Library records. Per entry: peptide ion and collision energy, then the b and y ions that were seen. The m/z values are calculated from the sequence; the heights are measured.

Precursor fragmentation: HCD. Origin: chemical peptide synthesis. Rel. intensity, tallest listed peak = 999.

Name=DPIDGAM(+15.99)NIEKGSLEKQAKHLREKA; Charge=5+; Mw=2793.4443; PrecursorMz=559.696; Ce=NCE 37
213.087	999 b2
218.150	217 y2
326.171	229 b3
377.222	349 y6++
441.198	72 b4
441.269	84 y7++
476.788	144 y8++
503.294	229 y4
532.306	337 y14+++
540.817	180 y9++
569.257	84 b6
575.004	277 y15+++
604.865	470 y10++
616.378	445 y5
618.018	96 y16+++
655.713	193 y17+++
669.386	241 y11++
693.727	277 y18+++
725.928	156 y12++
742.739	265 y19+++
753.437	806 y6
766.418	96 y20+++
769.444	193 y13++
785.425	120 y21+++
797.955	903 y14++
823.767	180 y22+++
862.002	265 y15++
881.532	253 y7
926.524	361 y16++
952.569	289 y8
983.066	108 y17++
1040.087	96 y18++
1080.627	156 y9

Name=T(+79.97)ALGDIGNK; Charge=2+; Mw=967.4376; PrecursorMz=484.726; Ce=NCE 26
147.113	80 y1
253.058	30 b2
261.156	30 y2
318.177	100 y3
358.701	140 y7++
366.142	40 b3
394.219	70 y8++
431.261	220 y4
546.288	60 y5
603.310	999 y6
716.394	539 y7
787.431	370 y8

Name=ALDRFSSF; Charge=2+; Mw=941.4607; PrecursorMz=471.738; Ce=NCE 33
166.086	659 y1
185.128	120 b2
253.118	220 y2
456.257	180 b4
603.325	50 b5
643.320	150 y5
690.357	210 b6
758.347	999 y6
777.389	310 b7
871.431	210 y7

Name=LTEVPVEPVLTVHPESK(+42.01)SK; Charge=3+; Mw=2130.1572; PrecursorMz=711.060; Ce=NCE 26
215.139	80 b2
344.182	200 b3
443.250	100 b4
682.383	190 y12++
717.378	70 y6
746.904	90 y13++
796.438	30 y14++
844.965	999 y15++
854.437	70 y7
894.499	70 y16++
953.505	20 y8
959.020	30 y17++
1054.553	40 y9
1167.637	20 y10
1363.758	80 y12

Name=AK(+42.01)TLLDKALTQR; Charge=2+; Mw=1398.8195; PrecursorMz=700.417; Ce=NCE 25
242.150	669 b2
303.178	90 y2
343.198	509 b3
404.225	270 y3
456.282	210 b4
517.309	280 y4
529.322	170 y9++
569.366	220 b5
579.846	919 y10++
588.346	450 y5
664.898	300 y11++
684.393	310 b6
716.441	839 y6
812.488	100 b7
831.468	829 y7
883.525	170 b8
944.552	649 y8
996.609	220 b9
1057.636	370 y9
1158.684	999 y10
1225.715	100 b11

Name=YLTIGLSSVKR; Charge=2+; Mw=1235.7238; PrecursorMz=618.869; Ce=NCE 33
175.119	300 y1
277.155	410 b2
303.214	20 y2
373.730	90 y7++
378.202	290 b3
402.282	10 y3
430.272	100 y8++
480.795	310 y9++
489.314	70 y4
537.338	90 y10++
548.308	20 b5
576.346	250 y5
689.430	150 y6
746.452	999 y7
859.536	350 y8
960.584	629 y9
1062.619	20 b10
1073.668	30 y10

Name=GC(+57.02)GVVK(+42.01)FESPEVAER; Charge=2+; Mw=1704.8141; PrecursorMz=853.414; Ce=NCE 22
175.119	80 y1
218.059	30 b2
275.081	110 b3
304.162	90 y2
374.149	320 b4
375.199	240 y3
473.218	360 b5
474.267	30 y4
617.309	80 y10++
643.323	490 b6
666.843	220 y11++
700.362	460 y6
744.888	70 y13++
787.394	569 y7
790.392	290 b7
824.904	30 y14++
916.437	569 y8
919.434	310 b8
1006.466	200 b9
1063.505	999 y9
1233.611	749 y10
1331.630	160 b12
1332.679	539 y11
1402.667	60 b13
1488.769	30 y13
1531.710	60 b14

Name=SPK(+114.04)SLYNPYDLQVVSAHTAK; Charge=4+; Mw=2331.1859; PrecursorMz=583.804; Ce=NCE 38
147.113	390 y1
185.092	180 b2
218.150	100 y2
314.177	70 b5++
319.198	200 y3
427.230	300 b3
456.257	320 y4
514.262	80 b4
527.294	250 y5
614.326	999 y6
627.346	270 b5
666.351	90 y12++
713.394	729 y7
714.878	160 y13++
790.409	390 b6
812.462	490 y8
904.452	290 b7
940.521	210 y9
953.489	90 y17++
1053.605	120 y10
1168.632	180 y11